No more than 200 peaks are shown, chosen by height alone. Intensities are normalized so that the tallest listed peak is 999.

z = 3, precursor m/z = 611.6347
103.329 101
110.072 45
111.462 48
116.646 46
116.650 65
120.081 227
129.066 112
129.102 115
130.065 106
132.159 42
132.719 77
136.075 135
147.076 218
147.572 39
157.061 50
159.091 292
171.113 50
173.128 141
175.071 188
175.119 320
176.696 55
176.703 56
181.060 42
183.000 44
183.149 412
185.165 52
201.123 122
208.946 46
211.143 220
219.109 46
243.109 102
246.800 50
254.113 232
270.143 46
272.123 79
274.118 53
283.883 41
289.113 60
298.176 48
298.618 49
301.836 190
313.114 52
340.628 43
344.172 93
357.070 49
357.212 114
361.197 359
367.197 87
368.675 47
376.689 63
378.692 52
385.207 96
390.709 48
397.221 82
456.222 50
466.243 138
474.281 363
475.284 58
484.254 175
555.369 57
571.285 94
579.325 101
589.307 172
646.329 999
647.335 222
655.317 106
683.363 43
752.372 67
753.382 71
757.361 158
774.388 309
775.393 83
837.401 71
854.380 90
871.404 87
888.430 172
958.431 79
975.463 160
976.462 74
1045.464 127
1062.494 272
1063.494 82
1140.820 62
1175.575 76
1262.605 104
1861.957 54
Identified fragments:
175.119	y1+ +R
361.197	y2+ +W
474.281	y3+ +I
589.307	y4+ +D
646.329	y5+ +G
774.388	y6+ +Q
888.430	y7+ +N
975.463	y8+ +S
1062.494	y9+ +S
1175.575	y10+ +L
1262.605	y11+ +S
175.071	b2+ +SS
272.123	b3+ +P
385.207	b4+ +I
571.285	b5+ +W
344.172	y2-NH3+
757.361	y6-NH3+
378.692	y6-H2O++
871.404	y7-NH3+
958.431	y8-NH3+
1045.464	y9-NH3+
157.061	b2-H2O+
254.113	b3-H2O+
367.197	b4-H2O+
147.076	a2+
357.212	a4+
173.128	int. SL-CO
183.149	int. PI-CO
201.123	int. SL
211.143	int. PI
243.109	int. NQ
274.118	int. WS
289.113	int. SSN
298.176	int. SPI
397.221	int. PIW
484.254	int. SPIW
159.091	imm(W)
475.284	y3+ isotope
647.335	y5+ isotope
775.393	y6+ isotope
976.462	y8+ isotope
1063.494	y9+ isotope
First choice: SSPIWSLSSNQGDIWR
P(correct): 99%
Calculated monoisotopic mass: 1831.8853 Da
Mass error: -1.7 ppm
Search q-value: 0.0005
Precursor neutral mass: 1831.882 Da
Residues the ladder does not order: none

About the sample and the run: The biological material was derived from Stylophora pistillata. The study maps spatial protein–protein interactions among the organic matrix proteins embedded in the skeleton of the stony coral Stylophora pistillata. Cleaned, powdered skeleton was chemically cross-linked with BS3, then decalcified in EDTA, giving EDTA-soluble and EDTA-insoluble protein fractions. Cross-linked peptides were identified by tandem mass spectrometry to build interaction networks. The sample: material: skeleton (cleaned skeletal powder); treatment: BS3 cross-linking; extract: EDTA-soluble skeletal organic matrix. Digestion protease: trypsin. Run on Q Exactive HF.